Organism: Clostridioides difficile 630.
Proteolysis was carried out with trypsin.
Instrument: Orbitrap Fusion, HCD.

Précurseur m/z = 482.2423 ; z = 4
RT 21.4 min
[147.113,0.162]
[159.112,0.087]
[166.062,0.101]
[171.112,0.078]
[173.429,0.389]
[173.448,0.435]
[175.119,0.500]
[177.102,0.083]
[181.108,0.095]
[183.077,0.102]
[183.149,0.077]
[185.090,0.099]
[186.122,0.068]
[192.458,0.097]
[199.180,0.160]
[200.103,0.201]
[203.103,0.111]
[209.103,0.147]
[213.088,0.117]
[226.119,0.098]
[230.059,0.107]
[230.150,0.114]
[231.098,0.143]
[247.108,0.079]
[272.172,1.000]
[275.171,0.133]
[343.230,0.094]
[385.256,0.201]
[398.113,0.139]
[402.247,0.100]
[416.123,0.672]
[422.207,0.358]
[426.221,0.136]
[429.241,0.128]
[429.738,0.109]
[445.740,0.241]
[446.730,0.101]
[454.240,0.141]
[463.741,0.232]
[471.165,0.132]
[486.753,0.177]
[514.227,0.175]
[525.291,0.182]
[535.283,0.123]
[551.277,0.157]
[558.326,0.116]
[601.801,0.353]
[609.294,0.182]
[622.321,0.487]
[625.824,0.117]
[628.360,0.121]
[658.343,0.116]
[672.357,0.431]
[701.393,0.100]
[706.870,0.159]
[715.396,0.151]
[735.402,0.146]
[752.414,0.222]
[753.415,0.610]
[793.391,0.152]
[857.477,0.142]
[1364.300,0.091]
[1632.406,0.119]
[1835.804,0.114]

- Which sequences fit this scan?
  1. AQANEPLTEDGKFVNHR, secure

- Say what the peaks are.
  175.119 y(1), 183.077 b(2)-NH3, 200.103 b(2), 426.221 y(3), 429.241 y(7)^2+, 486.753 y(8)^2+, 514.227 b(5), 525.291 y(4), 551.277 y(9)^2+, 601.801 y(10)^2+, 658.343 y(11)^2+, 672.357 y(5), 706.870 y(12)^2+, 857.477 y(7)